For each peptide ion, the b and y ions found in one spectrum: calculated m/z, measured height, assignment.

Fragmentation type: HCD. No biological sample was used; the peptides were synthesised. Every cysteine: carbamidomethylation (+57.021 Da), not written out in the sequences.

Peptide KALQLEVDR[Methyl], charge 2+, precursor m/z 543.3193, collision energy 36
189.135 : 699 y1, 200.139 : 150 b2, 304.162 : 70 y2, 313.223 : 150 b3,
403.230 : 250 y3, 441.282 : 20 b4, 532.273 : 450 y4, 554.366 : 30 b5,
645.357 : 919 y5, 683.409 : 30 b6, 773.415 : 669 y6, 886.499 : 989 y7,
897.504 : 40 b8, 957.536 : 999 y8

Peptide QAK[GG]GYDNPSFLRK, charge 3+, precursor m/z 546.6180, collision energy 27
147.113 : 30 y1, 200.103 : 50 b2, 282.187 : 20 y4++, 303.214 : 50 y2,
374.229 : 999 y6++, 389.180 : 10 b6++, 416.298 : 150 y3, 431.251 : 240 y7++,
442.241 : 90 b3, 446.201 : 20 b7++, 488.764 : 90 y8++, 538.244 : 10 b9++,
563.366 : 490 y4, 570.296 : 40 y9++, 598.807 : 519 y10++, 650.398 : 430 y5,
662.326 : 50 b5, 719.875 : 240 y11++, 746.371 : 40 b12++, 747.451 : 659 y6,
755.394 : 90 y12++, 777.353 : 50 b6, 861.494 : 60 y7, 891.396 : 60 b7,
976.521 : 20 y8, 1196.606 : 10 y10

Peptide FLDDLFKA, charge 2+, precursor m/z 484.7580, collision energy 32
218.150 : 549 y2, 261.160 : 280 b2, 365.218 : 290 y3, 376.187 : 100 b3,
411.224 : 20 y7++, 478.302 : 140 y4, 491.214 : 290 b4, 593.329 : 150 y5,
604.298 : 80 b5, 708.356 : 999 y6, 821.440 : 360 y7